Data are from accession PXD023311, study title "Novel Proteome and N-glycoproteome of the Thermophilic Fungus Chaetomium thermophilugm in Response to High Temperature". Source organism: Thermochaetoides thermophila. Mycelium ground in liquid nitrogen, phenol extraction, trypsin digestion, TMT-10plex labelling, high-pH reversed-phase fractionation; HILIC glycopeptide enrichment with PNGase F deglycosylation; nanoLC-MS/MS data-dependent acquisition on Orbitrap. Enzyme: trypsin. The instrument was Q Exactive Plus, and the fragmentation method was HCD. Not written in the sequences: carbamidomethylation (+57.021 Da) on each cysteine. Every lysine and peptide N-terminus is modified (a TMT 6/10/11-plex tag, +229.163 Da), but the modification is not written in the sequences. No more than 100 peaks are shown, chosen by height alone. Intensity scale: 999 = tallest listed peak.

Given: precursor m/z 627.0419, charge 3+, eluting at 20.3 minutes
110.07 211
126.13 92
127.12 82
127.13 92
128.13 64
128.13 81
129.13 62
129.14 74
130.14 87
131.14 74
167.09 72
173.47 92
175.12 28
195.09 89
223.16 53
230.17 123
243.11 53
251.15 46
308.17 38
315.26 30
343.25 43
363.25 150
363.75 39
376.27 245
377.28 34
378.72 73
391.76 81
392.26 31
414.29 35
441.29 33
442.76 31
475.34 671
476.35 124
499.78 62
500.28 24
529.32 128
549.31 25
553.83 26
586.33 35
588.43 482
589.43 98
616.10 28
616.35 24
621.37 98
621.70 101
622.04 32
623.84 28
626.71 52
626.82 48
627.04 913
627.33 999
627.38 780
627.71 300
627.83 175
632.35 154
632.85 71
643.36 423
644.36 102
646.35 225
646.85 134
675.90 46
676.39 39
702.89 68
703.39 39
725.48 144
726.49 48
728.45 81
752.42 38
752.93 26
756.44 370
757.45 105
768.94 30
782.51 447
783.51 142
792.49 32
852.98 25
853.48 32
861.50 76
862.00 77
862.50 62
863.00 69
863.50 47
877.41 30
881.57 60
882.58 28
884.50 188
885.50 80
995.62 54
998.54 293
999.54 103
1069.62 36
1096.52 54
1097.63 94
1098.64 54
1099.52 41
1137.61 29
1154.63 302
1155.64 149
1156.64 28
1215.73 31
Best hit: IADGGIQNVGHIVK, confident, 99%
Molecular formula: C78[13C]8H145N21[15N]2O23 | Precursor mass error: -2.9 ppm | Bonds covered: 13 of 13 | Protein's organism: Chaetomium thermophilum | Measured neutral mass: 1878.104 Da
Assignments:
ion	m/z
y1 +K	376.27
y2 +V	475.34
y3 +I	588.43
y4 +H	725.48
y4^2	363.25
y5 +G	782.51
y5^2	391.76
y6 +V	881.57
y6^2	441.29
y7 +N	995.62
y11^2	675.90
y13^2 +AD	768.94
b1 +I	343.25
b2 +A	414.29
b3 +D	529.32
b4 +G	586.33
b5 +G	643.36
b6 +I	756.44
b7 +Q	884.50
b8 +N	998.54
b10 +VG	1154.63
b11^2 +H	646.35
b12^2 +I	702.89
b13^2 +V	752.42
y8-NH3^2	553.83
b10-NH3	1137.61
a1	315.26
a6	728.45
p-NH3^3	621.37
p^3	627.04
int. GH-CO	167.09
int. GH	195.09
int. HI-CO	223.16
int. QN	243.11
int. HI	251.15
int. GHI	308.17
H immonium	110.07
cleaved tag	230.17
reporter ion	126.13
reporter ion	127.12
reporter ion	127.13
reporter ion	128.13
reporter ion	128.13
reporter ion	129.13
reporter ion	129.14
reporter ion	130.14
reporter ion	131.14
y4^2 13C	363.75
y1 13C	377.28
y5^2 13C	392.26
y2 13C	476.35
y3 13C	589.43
p-NH3^3 13C	621.70
p-NH3^3 13C2	622.04
p^3 13C	627.38
p^3 13C2	627.71
b5 13C	644.36
b11^2 13C	646.85
b12^2 13C	703.39
y4 13C	726.49
b13^2 13C	752.93
b6 13C	757.45
y5 13C	783.51
y6 13C	882.58
b7 13C	885.50
b8 13C	999.54
b10 13C	1155.64
b10 13C2	1156.64